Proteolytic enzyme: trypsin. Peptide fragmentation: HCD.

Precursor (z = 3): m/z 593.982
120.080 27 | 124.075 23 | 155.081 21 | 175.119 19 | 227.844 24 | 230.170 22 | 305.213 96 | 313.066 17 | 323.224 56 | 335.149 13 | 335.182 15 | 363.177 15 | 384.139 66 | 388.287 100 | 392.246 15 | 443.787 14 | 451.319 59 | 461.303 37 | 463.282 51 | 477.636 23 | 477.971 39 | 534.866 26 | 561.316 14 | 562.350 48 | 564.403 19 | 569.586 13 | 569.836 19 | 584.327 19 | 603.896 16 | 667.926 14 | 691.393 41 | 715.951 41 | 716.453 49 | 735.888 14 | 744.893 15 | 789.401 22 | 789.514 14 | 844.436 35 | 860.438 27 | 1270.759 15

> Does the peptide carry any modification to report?
Yes, it bears a TMTpro tag on the N-terminus and carbamidomethylation on C12.

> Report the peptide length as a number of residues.
13 residues.

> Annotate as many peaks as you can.
y1 at 175.119, y2 at 335.149, y4 at 561.316, y6 at 789.401, y7 at 860.438, b1 at 392.246, b2 at 463.282, b3 at 562.350, b4 at 691.393, tag ion at 305.213

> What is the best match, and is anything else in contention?
(+304.21)-SAVETQANNLIC(+57.02)R [99%]